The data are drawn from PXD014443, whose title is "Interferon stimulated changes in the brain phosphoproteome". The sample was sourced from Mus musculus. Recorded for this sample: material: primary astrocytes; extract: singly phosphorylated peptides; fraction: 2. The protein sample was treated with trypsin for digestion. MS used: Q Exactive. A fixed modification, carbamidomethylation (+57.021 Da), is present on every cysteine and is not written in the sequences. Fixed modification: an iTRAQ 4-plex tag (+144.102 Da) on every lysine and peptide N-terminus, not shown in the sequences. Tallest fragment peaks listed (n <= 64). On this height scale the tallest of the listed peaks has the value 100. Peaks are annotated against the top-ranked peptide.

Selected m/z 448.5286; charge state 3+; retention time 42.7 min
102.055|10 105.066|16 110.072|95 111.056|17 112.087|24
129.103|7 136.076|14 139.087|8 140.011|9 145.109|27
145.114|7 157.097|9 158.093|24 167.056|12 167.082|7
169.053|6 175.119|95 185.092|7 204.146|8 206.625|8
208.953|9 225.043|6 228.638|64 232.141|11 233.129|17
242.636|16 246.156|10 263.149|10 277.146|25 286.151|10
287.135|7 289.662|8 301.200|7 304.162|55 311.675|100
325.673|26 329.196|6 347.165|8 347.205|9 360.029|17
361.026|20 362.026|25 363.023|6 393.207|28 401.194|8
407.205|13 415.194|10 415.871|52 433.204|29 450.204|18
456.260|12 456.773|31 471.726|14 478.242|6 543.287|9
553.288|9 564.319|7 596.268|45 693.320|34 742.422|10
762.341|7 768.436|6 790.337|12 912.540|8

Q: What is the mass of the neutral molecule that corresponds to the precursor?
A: First m/z − 1.00728, then × 3: 1342.564 Da.

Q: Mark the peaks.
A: 175.119 = y1, 304.162 = y2, 433.204 = y3, 596.268 = y4, 693.320 = y5, 347.165 = y5++, 246.156 = b1, 347.205 = b2, 242.636 = b3++, 158.093 = y1-NH3, 286.151 = y2-H2O, 287.135 = y2-NH3, 415.194 = y3-H2O, 762.341 = y6-H3PO4, 450.204 = y7-H3PO4++, 329.196 = b2-H2O, 553.288 = b4-H3PO4, 277.146 = b4-H3PO4++, 325.673 = b5-H3PO4++, 407.205 = b6-H3PO4++, 471.726 = b7-H3PO4++, 415.871 = p-H3PO4+++, 102.055 = E immonium, 110.072 = H immonium, 112.087 = R-NH3 immonium, 136.076 = Y immonium, 145.109 = whole tag

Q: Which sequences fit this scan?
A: TTHS(ph)PYEER
Confidence: 99%
Runners-up: none

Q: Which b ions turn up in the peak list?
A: b1, b2 and b3.